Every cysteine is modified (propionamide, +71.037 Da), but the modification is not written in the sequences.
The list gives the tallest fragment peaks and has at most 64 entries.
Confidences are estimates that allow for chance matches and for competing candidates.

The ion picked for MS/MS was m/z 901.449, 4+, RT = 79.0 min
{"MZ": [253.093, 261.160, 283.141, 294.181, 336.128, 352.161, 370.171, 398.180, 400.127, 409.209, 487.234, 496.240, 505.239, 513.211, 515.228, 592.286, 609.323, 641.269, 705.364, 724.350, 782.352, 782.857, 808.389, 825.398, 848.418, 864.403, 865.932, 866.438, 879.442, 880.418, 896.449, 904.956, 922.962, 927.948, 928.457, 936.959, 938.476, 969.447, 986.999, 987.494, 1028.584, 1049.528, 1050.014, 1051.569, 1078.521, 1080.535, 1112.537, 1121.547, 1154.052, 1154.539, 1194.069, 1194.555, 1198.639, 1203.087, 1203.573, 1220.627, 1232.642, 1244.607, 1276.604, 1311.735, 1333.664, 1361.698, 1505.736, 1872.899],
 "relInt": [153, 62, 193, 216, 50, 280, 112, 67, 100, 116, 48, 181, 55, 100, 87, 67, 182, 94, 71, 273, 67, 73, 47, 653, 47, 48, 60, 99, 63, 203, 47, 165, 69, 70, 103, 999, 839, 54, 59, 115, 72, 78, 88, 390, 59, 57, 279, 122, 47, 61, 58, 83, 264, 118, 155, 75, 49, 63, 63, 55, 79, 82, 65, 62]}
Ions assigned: 294.18 [y2], 409.21 [y3], 496.24 [y4], 609.32 [y5], 724.35 [y6], 825.40 [y7], 938.48 [y8], 1051.57 [y9], 1198.64 [y10], 1361.70 [y11], 1505.74 [y13], 865.93 [y15 2+], 253.09 [b2], 400.13 [b3], 513.21 [b4], 641.27 [b5], 969.45 [b8], 782.35 [b13 2+], 880.42 [b15 2+], 1872.90 [b16], 936.96 [b16 2+], 1049.53 [b18 2+], 1121.55 [b20 2+], 1203.09 [b21 2+], 1276.60 [b22 2+], 336.13 [b3-CH4SO], 927.95 [b16-H2O 2+], 928.46 [b16-NH3 2+], 1112.54 [b20-H2O 2+], 1194.07 [b21-H2O 2+], 1194.56 [b21-NH3 2+], 261.16 [internal-FL], 283.14 [internal-PQG], 370.17 [internal-PQGS], 782.86 [b13 2+ iso1], 866.44 [y15 2+ iso1]
Peptide call: DHM[Oxidation]IQSLQSM[Oxidation]GFRPVIPQGSYFLITDISDFK
Confidence: 99%
Modified residues: oxidation on M3 and oxidation on M10; Formula: C162H248N40O49S2; Matched intensity: 75%; Cleavages seen: 19 of 30; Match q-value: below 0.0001; Measured neutral mass: 3601.767 Da

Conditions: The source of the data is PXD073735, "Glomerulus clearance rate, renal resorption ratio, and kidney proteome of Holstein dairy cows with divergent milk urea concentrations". The biological material was derived from Bos taurus. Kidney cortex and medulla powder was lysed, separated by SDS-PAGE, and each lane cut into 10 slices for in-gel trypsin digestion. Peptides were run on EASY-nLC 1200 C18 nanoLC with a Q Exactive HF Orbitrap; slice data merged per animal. The sample: strain: German Holstein; material: kidney cortex and medulla; medium: total mixed ration, 15% crude protein. The digesting enzyme was trypsin. Mass spectrometer used: Q Exactive HF.